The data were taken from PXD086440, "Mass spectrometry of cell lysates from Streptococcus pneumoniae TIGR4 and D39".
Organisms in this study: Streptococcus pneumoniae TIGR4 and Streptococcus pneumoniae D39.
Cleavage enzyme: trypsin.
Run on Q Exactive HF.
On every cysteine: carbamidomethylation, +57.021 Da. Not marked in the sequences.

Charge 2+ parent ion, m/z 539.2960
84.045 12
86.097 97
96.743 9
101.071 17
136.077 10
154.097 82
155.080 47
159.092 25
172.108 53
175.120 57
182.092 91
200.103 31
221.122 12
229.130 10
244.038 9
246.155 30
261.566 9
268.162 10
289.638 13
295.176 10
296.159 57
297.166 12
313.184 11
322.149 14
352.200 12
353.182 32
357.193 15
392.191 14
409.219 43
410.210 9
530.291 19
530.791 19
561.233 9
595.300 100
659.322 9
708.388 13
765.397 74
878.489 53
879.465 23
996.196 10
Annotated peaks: 175.12 is y1, 246.16 is y2, 409.22 is y3, 595.30 is y4, 708.39 is y5, 765.40 is y6, 878.49 is y7, 200.10 is b2, 313.18 is b3, 229.13 is y2-NH3, 392.19 is y3-NH3, 289.64 is y4-NH3++, 182.09 is b2-H2O, 295.18 is b3-H2O, 296.16 is b3-NH3, 352.20 is b4-H2O, 353.18 is b4-NH3, 101.07 is a1, 172.11 is a2, 530.29 is prec-H2O++, 530.79 is prec-NH3++, 357.19 is int GLW, 84.05 is Imm-Q-NH3, 86.10 is Imm-L/I, 136.08 is Imm-Y, 159.09 is Imm-W
Ranking:
1. QALGLWYAR (confident)
Modifications: none | Precursor error: +0.7 ppm | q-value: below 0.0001 | From protein: Endopeptidase O (pepO, A0A0H2ZQ35) | Location: 321-329 | Protein's organism: Streptococcus pneumoniae | Measured neutral mass: 1076.577 Da